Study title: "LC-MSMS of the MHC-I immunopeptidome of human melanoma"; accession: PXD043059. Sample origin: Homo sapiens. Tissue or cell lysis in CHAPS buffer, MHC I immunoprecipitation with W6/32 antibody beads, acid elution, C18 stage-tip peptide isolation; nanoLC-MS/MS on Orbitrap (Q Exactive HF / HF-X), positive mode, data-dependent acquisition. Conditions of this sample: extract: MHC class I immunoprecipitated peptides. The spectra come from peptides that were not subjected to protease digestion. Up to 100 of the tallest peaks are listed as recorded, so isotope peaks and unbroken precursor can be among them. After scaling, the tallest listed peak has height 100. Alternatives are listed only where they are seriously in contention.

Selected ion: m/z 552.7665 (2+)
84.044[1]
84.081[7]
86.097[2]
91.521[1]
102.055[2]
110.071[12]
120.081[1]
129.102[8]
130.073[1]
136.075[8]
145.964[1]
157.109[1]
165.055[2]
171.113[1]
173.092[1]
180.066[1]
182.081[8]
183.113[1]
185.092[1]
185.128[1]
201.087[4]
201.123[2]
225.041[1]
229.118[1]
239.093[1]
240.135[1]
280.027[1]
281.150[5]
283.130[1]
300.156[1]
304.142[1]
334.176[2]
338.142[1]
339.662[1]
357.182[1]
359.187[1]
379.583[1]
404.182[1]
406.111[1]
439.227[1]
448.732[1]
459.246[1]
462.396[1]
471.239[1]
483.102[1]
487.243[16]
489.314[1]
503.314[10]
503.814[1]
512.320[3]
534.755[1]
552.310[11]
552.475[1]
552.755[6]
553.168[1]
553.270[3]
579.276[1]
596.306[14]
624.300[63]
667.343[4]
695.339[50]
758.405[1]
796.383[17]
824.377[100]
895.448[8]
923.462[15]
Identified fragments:
  84.044 immonium E-H2O
  102.055 immonium E
  110.071 immonium H
  136.075 immonium Y
  173.092 int(AE-CO)
  182.081 y1
  201.087 int(AE)
  201.123 int(EV-CO)
  229.118 int(EV)
  281.150 y2
  300.156 int(AEV)
  304.142 b5-NH3^2
  339.662 b6-NH3^2
  359.187 b3
  404.182 b7-NH3^2
  459.246 a4
  487.243 b4
  596.306 a5
  624.300 b5
  667.343 a6
  695.339 b6
  796.383 a7
  824.377 b7
  923.462 b8
Assignment: RAMQHAEVY (prob. 99%)
Elemental formula: C47H73N15O14S
Precursor error: +0.2 ppm
Matched intensity: 80%
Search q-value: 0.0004
Taxon: Homo sapiens
Order not shown by the fragments: R1-M3